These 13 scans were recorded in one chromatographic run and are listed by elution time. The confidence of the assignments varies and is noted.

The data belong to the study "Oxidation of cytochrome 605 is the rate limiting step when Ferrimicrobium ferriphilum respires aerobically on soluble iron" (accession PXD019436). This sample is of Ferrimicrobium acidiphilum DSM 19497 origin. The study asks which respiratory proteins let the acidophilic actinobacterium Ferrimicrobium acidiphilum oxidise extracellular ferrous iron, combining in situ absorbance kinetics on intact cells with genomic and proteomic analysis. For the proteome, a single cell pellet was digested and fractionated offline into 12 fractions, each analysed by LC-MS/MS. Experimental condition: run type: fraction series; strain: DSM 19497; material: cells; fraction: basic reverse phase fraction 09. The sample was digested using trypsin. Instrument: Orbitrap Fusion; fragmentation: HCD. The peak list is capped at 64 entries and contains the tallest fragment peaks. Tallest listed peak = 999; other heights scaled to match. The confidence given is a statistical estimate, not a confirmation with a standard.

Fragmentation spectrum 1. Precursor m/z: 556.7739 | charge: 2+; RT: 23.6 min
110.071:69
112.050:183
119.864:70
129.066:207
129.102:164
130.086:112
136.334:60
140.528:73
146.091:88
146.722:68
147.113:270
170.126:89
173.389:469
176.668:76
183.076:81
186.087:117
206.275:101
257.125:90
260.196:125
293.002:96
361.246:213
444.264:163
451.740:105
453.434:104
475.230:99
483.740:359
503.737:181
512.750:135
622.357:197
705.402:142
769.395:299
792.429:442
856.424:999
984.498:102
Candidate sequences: {"AGQSM[Oxidation]NFTLK": "high, 99%"}
Mass error: +0.0 ppm
Peak identities:
110.071:69 "none"
112.050:183 "none"
119.864:70 "none"
129.066:207 "b2"
129.102:164 "y1-18"
130.086:112 "y1-17"
136.334:60 "none"
140.528:73 "none"
146.091:88 "none"
146.722:68 "none"
147.113:270 "y1"
170.126:89 "none"
173.389:469 "none"
176.668:76 "none"
183.076:81 "none"
186.087:117 "internal GQ"
206.275:101 "none"
257.125:90 "b3"
260.196:125 "y2"
293.002:96 "none"
361.246:213 "y3"
444.264:163 "none"
451.740:105 "none"
453.434:104 "none"
475.230:99 "none"
483.740:359 "y8-18^2"
503.737:181 "none"
512.750:135 "y9-17^2"
622.357:197 "y5"
705.402:142 "none"
769.395:299 "y6"
792.429:442 "y7-64"
856.424:999 "y7"
984.498:102 "none"

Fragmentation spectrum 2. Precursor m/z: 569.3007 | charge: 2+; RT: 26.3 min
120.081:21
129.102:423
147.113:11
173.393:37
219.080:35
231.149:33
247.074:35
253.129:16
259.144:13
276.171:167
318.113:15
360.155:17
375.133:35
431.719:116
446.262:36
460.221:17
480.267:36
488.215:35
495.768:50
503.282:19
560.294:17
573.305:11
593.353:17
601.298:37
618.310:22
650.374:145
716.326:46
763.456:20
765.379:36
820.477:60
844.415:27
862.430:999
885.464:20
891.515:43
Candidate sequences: {"FKPFDQIDK": "high, 99%"}
Mass error: +0.2 ppm
Peak identities:
120.081:21 "imm(F)"
129.102:423 "y1-18"
147.113:11 "y1"
173.393:37 "none"
219.080:35 "none"
231.149:33 "none"
247.074:35 "none"
253.129:16 "none"
259.144:13 "b2-17"
276.171:167 "b2"
318.113:15 "none"
360.155:17 "internal PFD"
375.133:35 "none"
431.719:116 "y7^2"
446.262:36 "none"
460.221:17 "none"
480.267:36 "none"
488.215:35 "internal PFDQ"
495.768:50 "y8^2"
503.282:19 "y4"
560.294:17 "precursor-18^2"
573.305:11 "none"
593.353:17 "none"
601.298:37 "internal PFDQI"
618.310:22 "y5"
650.374:145 "none"
716.326:46 "internal PFDQID"
763.456:20 "none"
765.379:36 "y6"
820.477:60 "none"
844.415:27 "y7-18"
862.430:999 "y7"
885.464:20 "none"
891.515:43 "none"

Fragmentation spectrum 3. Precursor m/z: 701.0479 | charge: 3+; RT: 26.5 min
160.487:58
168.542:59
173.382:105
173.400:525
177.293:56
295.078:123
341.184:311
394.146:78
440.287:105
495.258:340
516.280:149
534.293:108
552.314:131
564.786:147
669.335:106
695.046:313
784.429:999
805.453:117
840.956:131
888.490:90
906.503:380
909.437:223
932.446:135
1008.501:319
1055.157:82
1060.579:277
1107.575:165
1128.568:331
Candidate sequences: {"EYKIPLTKPVGSLNEEQR": "low, 60%"}
Peak identities:
160.487:58 "none"
168.542:59 "none"
173.382:105 "none"
173.400:525 "none"
177.293:56 "none"
295.078:123 "none"
341.184:311 "internal PVGS"
394.146:78 "none"
440.287:105 "internal PLTK"
495.258:340 "none"
516.280:149 "b4-18"
534.293:108 "b4"
552.314:131 "none"
564.786:147 "y10^2"
669.335:106 "none"
695.046:313 "precursor-18^3"
784.429:999 "y14^2"
805.453:117 "none"
840.956:131 "none"
888.490:90 "none"
906.503:380 "none"
909.437:223 "none"
932.446:135 "y8"
1008.501:319 "none"
1055.157:82 "none"
1060.579:277 "none"
1107.575:165 "none"
1128.568:331 "y10"
Likely co-fragmented peptide: M[Oxidation]M[Oxidation]VVDADFSVQK/2 at m/z 701.32, with b2 295.08, b3 394.15, y8 909.44, y9 1008.50, y10 1107.58

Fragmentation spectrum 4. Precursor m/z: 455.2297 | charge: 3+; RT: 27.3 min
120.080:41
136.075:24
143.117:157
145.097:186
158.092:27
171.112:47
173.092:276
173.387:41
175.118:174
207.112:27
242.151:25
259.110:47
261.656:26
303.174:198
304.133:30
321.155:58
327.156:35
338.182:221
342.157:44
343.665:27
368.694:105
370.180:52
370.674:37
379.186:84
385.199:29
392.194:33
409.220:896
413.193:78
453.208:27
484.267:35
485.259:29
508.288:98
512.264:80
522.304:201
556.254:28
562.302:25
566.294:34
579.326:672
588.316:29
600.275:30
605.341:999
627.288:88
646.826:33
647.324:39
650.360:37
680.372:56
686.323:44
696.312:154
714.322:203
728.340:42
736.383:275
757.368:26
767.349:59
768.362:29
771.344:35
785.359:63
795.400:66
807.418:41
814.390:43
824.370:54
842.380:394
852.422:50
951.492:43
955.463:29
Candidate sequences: {"AGFHVDSAGLAYR": "high, 99%"}
Mass error: -0.6 ppm
Peak identities:
120.080:41 "imm(F)"
136.075:24 "imm(Y)"
143.117:157 "internal GL-28"
145.097:186 "none"
158.092:27 "y1-17"
171.112:47 "internal GL"
173.092:276 "none"
173.387:41 "none"
175.118:174 "y1"
207.112:27 "none"
242.151:25 "internal AGL"
259.110:47 "none"
261.656:26 "y4^2"
303.174:198 "none"
304.133:30 "none"
321.155:58 "y2-17"
327.156:35 "none"
338.182:221 "y2"
342.157:44 "internal GFH"
343.665:27 "none"
368.694:105 "none"
370.180:52 "none"
370.674:37 "none"
379.186:84 "none"
385.199:29 "a4"
392.194:33 "y3-17"
409.220:896 "y3"
413.193:78 "b4"
453.208:27 "none"
484.267:35 "a5"
485.259:29 "none"
508.288:98 "none"
512.264:80 "b5"
522.304:201 "y4"
556.254:28 "none"
562.302:25 "y5-17"
566.294:34 "none"
579.326:672 "y5"
588.316:29 "none"
600.275:30 "none"
605.341:999 "none"
627.288:88 "b6"
646.826:33 "y12^2"
647.324:39 "y12^2+i"
650.360:37 "y6"
680.372:56 "none"
686.323:44 "a7"
696.312:154 "b7-18"
714.322:203 "b7"
728.340:42 "none"
736.383:275 "none"
757.368:26 "a8"
767.349:59 "b8-18"
768.362:29 "none"
771.344:35 "none"
785.359:63 "b8"
795.400:66 "none"
807.418:41 "none"
814.390:43 "a9"
824.370:54 "b9-18"
842.380:394 "b9"
852.422:50 "y8"
951.492:43 "y9"
955.463:29 "b10"

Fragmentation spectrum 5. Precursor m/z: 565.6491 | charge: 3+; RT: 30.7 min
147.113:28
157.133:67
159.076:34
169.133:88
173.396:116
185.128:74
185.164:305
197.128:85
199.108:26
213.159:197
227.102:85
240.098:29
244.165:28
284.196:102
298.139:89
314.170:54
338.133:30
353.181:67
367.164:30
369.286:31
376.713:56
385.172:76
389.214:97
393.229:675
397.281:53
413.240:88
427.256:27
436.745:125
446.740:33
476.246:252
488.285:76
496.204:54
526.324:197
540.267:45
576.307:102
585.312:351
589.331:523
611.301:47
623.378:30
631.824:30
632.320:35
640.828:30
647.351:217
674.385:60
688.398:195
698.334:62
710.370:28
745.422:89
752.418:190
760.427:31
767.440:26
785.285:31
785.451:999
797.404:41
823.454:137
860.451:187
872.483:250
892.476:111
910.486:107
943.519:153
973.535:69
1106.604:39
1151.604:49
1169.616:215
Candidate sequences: {"IVAIEPEASPVLSGGQK": "high, 99%"}
Mass error: +0.2 ppm
Peak identities:
147.113:28 "y1"
157.133:67 "internal AI-28"
159.076:34 "none"
169.133:88 "internal PV-28"
173.396:116 "none"
185.128:74 "internal AI"
185.164:305 "a2"
197.128:85 "internal PV"
199.108:26 "internal EP-28"
213.159:197 "b2"
227.102:85 "internal EP"
240.098:29 "none"
244.165:28 "none"
284.196:102 "b3"
298.139:89 "internal PEA"
314.170:54 "internal AIE"
338.133:30 "none"
353.181:67 "none"
367.164:30 "none"
369.286:31 "a4"
376.713:56 "none"
385.172:76 "internal PEAS"
389.214:97 "y4"
393.229:675 "y8^2"
397.281:53 "b4"
413.240:88 "internal VAIE"
427.256:27 "none"
436.745:125 "y9^2"
446.740:33 "none"
476.246:252 "y5"
488.285:76 "none"
496.204:54 "none"
526.324:197 "b5"
540.267:45 "none"
576.307:102 "y12-18^2"
585.312:351 "y12^2"
589.331:523 "y6"
611.301:47 "none"
623.378:30 "b6"
631.824:30 "none"
632.320:35 "none"
640.828:30 "y13-18^2"
647.351:217 "none"
674.385:60 "none"
688.398:195 "y7"
698.334:62 "none"
710.370:28 "none"
745.422:89 "none"
752.418:190 "b7"
760.427:31 "none"
767.440:26 "y8-18"
785.285:31 "none"
785.451:999 "y8"
797.404:41 "none"
823.454:137 "b8"
860.451:187 "none"
872.483:250 "y9"
892.476:111 "b9-18"
910.486:107 "b9"
943.519:153 "y10"
973.535:69 "none"
1106.604:39 "b11"
1151.604:49 "y12-18"
1169.616:215 "y12"
Likely co-fragmented peptide: SALDASVPFPK/2 at m/z 566.31, with b2 159.08, y2 244.17, y4 488.29, y6 674.39, y7 745.42, y8 860.45, y9 973.54

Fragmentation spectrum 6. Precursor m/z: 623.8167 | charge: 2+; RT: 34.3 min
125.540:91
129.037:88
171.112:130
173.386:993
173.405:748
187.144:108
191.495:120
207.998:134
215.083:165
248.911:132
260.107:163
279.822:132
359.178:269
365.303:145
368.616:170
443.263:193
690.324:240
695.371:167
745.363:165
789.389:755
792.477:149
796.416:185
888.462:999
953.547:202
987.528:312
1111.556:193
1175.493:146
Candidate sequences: {"GAMVVVEWAER": "fairly high, 90%"}
Mass error: +1.0 ppm
Peak identities:
125.540:91 "none"
129.037:88 "none"
171.112:130 "none"
173.386:993 "none"
173.405:748 "none"
187.144:108 "none"
191.495:120 "none"
207.998:134 "none"
215.083:165 "none"
248.911:132 "none"
260.107:163 "b3"
279.822:132 "none"
359.178:269 "b4"
365.303:145 "none"
368.616:170 "none"
443.263:193 "none"
690.324:240 "y5"
695.371:167 "none"
745.363:165 "none"
789.389:755 "y6"
792.477:149 "none"
796.416:185 "none"
888.462:999 "y7"
953.547:202 "none"
987.528:312 "y8"
1111.556:193 "none"
1175.493:146 "none"

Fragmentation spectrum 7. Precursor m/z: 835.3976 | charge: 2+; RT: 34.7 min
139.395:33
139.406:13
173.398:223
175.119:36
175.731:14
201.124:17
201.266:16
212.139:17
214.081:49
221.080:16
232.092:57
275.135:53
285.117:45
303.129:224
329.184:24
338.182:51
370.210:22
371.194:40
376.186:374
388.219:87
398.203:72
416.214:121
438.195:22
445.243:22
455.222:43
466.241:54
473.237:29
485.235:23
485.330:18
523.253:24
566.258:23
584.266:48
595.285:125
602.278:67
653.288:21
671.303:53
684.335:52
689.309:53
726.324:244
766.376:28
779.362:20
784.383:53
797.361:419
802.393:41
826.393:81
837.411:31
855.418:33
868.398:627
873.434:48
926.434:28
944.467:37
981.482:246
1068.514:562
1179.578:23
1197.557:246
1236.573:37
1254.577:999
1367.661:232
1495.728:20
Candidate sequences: {"SSGALGESLAAMEQYR": "high, 99%"}
Mass error: +1.7 ppm
Peak identities:
139.395:33 "none"
139.406:13 "none"
173.398:223 "none"
175.119:36 "y1"
175.731:14 "none"
201.124:17 "internal SL"
201.266:16 "none"
212.139:17 "none"
214.081:49 "b3-18"
221.080:16 "none"
232.092:57 "b3"
275.135:53 "a4"
285.117:45 "b4-18"
303.129:224 "b4"
329.184:24 "internal SGAL"
338.182:51 "y2"
370.210:22 "none"
371.194:40 "internal ALGE"
376.186:374 "none"
388.219:87 "a5"
398.203:72 "b5-18"
416.214:121 "b5"
438.195:22 "none"
445.243:22 "a6"
455.222:43 "b6-18"
466.241:54 "y3"
473.237:29 "b6"
485.235:23 "none"
485.330:18 "none"
523.253:24 "none"
566.258:23 "none"
584.266:48 "b7-18"
595.285:125 "y4"
602.278:67 "b7"
653.288:21 "none"
671.303:53 "b8-18"
684.335:52 "y12^2"
689.309:53 "b8"
726.324:244 "y5"
766.376:28 "none"
779.362:20 "none"
784.383:53 "b9-18"
797.361:419 "y6"
802.393:41 "b9"
826.393:81 "precursor-18^2"
837.411:31 "none"
855.418:33 "b10-18"
868.398:627 "y7"
873.434:48 "b10"
926.434:28 "none"
944.467:37 "b11"
981.482:246 "y8"
1068.514:562 "y9"
1179.578:23 "none"
1197.557:246 "y10"
1236.573:37 "y11-18"
1254.577:999 "y11"
1367.661:232 "y12"
1495.728:20 "y14"

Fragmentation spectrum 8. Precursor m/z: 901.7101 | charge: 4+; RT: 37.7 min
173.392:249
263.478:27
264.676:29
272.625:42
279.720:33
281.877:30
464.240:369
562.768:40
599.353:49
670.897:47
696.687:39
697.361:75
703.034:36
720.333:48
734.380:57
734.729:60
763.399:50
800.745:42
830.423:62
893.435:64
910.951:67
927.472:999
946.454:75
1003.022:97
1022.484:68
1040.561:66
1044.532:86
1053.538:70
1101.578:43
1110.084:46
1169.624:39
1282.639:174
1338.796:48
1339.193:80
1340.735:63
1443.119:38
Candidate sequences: {"HADELVEVETTNTGKPVALTLSEEIPPMADQIR": "fairly high, 90%"}
Mass error: -0.7 ppm
Peak identities:
173.392:249 "none"
263.478:27 "none"
264.676:29 "none"
272.625:42 "none"
279.720:33 "none"
281.877:30 "none"
464.240:369 "y8^2"
562.768:40 "none"
599.353:49 "none"
670.897:47 "none"
696.687:39 "none"
697.361:75 "none"
703.034:36 "none"
720.333:48 "b13^2"
734.380:57 "none"
734.729:60 "none"
763.399:50 "none"
800.745:42 "none"
830.423:62 "y7"
893.435:64 "b8"
910.951:67 "b17^2"
927.472:999 "y8"
946.454:75 "none"
1003.022:97 "b19^2"
1022.484:68 "b9"
1040.561:66 "y9"
1044.532:86 "b20-18^2"
1053.538:70 "b20^2"
1101.578:43 "b21-17^2"
1110.084:46 "b21^2"
1169.624:39 "none"
1282.639:174 "b24^2"
1338.796:48 "none"
1339.193:80 "b25^2"
1340.735:63 "none"
1443.119:38 "none"

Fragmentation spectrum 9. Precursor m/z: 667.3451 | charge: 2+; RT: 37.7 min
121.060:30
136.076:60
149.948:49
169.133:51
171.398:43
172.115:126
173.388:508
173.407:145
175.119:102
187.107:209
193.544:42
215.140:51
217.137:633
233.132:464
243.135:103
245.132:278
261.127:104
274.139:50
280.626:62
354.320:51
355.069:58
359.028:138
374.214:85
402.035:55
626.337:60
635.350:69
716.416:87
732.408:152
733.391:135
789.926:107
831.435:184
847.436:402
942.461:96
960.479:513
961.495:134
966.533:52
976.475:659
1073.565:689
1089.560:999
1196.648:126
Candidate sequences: {"M[Oxidation]IIEDEILWR": "high, 99%"}
Mass error: +0.7 ppm
Peak identities:
121.060:30 "none"
136.076:60 "none"
149.948:49 "none"
169.133:51 "none"
171.398:43 "none"
172.115:126 "none"
173.388:508 "none"
173.407:145 "none"
175.119:102 "y1"
187.107:209 "none"
193.544:42 "none"
215.140:51 "none"
217.137:633 "none"
233.132:464 "a2"
243.135:103 "none"
245.132:278 "none"
261.127:104 "b2"
274.139:50 "none"
280.626:62 "none"
354.320:51 "none"
355.069:58 "none"
359.028:138 "none"
374.214:85 "b3"
402.035:55 "none"
626.337:60 "none"
635.350:69 "precursor-64^2"
716.416:87 "y5"
732.408:152 "none"
733.391:135 "none"
789.926:107 "none"
831.435:184 "y6"
847.436:402 "none"
942.461:96 "y7-18"
960.479:513 "y7"
961.495:134 "none"
966.533:52 "none"
976.475:659 "none"
1073.565:689 "y8"
1089.560:999 "none"
1196.648:126 "none"

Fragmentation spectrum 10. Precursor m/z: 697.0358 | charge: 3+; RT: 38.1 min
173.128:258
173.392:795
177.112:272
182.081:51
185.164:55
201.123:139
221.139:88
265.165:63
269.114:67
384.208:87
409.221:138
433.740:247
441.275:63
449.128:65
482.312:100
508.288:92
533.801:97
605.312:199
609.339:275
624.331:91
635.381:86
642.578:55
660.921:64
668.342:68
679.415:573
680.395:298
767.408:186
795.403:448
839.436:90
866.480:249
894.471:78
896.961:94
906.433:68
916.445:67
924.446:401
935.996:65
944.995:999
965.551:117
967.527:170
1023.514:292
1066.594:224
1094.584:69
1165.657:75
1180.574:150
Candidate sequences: {"SLPGERVEVVVEDATVSFR": "fairly high, 90%"}
Mass error: +0.2 ppm
Peak identities:
173.128:258 "a2"
173.392:795 "none"
177.112:272 "none"
182.081:51 "none"
185.164:55 "none"
201.123:139 "b2"
221.139:88 "none"
265.165:63 "none"
269.114:67 "none"
384.208:87 "none"
409.221:138 "y3"
433.740:247 "none"
441.275:63 "none"
449.128:65 "none"
482.312:100 "none"
508.288:92 "y4"
533.801:97 "b10^2"
605.312:199 "none"
609.339:275 "y5"
624.331:91 "none"
635.381:86 "none"
642.578:55 "none"
660.921:64 "none"
668.342:68 "internal PGERVE"
679.415:573 "none"
680.395:298 "none"
767.408:186 "none"
795.403:448 "y7"
839.436:90 "none"
866.480:249 "none"
894.471:78 "none"
896.961:94 "none"
906.433:68 "y8-18"
916.445:67 "none"
924.446:401 "y8"
935.996:65 "y17-18^2"
944.995:999 "y17^2"
965.551:117 "none"
967.527:170 "b9"
1023.514:292 "y9"
1066.594:224 "b10"
1094.584:69 "none"
1165.657:75 "b11"
1180.574:150 "none"

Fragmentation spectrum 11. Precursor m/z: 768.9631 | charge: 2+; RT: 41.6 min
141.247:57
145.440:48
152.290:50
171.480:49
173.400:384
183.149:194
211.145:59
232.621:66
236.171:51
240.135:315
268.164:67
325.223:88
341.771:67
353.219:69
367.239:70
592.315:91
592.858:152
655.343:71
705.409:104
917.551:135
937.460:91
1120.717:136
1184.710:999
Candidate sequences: {"AAPIPAVVILAGVM[Oxidation]AK": "fairly high, 90%"}
Mass error: +0.5 ppm
Peak identities:
141.247:57 "none"
145.440:48 "none"
152.290:50 "none"
171.480:49 "none"
173.400:384 "none"
183.149:194 "internal PI-28"
211.145:59 "internal PI"
232.621:66 "none"
236.171:51 "none"
240.135:315 "b3"
268.164:67 "internal PAV"
325.223:88 "a4"
341.771:67 "none"
353.219:69 "b4"
367.239:70 "none"
592.315:91 "y6"
592.858:152 "y12^2"
655.343:71 "none"
705.409:104 "none"
917.551:135 "y9"
937.460:91 "none"
1120.717:136 "y12-64"
1184.710:999 "y12"

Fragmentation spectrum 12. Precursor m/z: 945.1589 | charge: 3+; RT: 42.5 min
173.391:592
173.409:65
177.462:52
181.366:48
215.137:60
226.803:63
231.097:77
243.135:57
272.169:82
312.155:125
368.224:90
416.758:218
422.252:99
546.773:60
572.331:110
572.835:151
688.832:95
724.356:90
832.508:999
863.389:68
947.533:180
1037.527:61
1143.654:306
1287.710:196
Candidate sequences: {"EIAYESGLEVVDAAVGSPVDPPPAVVPR": "fairly high, 90%"}
Mass error: +0.1 ppm
Peak identities:
173.391:592 "none"
173.409:65 "none"
177.462:52 "none"
181.366:48 "none"
215.137:60 "a2"
226.803:63 "none"
231.097:77 "none"
243.135:57 "b2"
272.169:82 "y2"
312.155:125 "internal PVD"
368.224:90 "none"
416.758:218 "y8^2"
422.252:99 "none"
546.773:60 "none"
572.331:110 "y11^2"
572.835:151 "y11^2+i"
688.832:95 "none"
724.356:90 "none"
832.508:999 "y8"
863.389:68 "none"
947.533:180 "y9"
1037.527:61 "none"
1143.654:306 "y11"
1287.710:196 "y13"

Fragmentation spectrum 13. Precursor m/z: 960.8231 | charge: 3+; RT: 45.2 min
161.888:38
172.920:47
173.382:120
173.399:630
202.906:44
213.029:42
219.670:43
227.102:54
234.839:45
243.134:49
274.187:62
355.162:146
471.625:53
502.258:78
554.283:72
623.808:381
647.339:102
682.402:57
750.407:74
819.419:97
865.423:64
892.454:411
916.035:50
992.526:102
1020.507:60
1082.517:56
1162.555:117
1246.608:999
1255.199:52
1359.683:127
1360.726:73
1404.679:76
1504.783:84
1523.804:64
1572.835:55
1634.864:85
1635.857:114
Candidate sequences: {"IEPVDPIDIDLDSVIPEQPTAAYDVR": "fairly high, 90%"}
Mass error: +1.2 ppm
Peak identities:
161.888:38 "none"
172.920:47 "none"
173.382:120 "none"
173.399:630 "none"
202.906:44 "none"
213.029:42 "none"
219.670:43 "none"
227.102:54 "internal EP"
234.839:45 "none"
243.134:49 "b2"
274.187:62 "y2"
355.162:146 "internal PEQ"
471.625:53 "none"
502.258:78 "none"
554.283:72 "b5"
623.808:381 "y11^2"
647.339:102 "none"
682.402:57 "none"
750.407:74 "none"
819.419:97 "none"
865.423:64 "none"
892.454:411 "y8"
916.035:50 "none"
992.526:102 "b9"
1020.507:60 "y9"
1082.517:56 "none"
1162.555:117 "none"
1246.608:999 "y11"
1255.199:52 "none"
1359.683:127 "y12"
1360.726:73 "none"
1404.679:76 "b13-18"
1504.783:84 "none"
1523.804:64 "none"
1572.835:55 "none"
1634.864:85 "b15"
1635.857:114 "b15+i"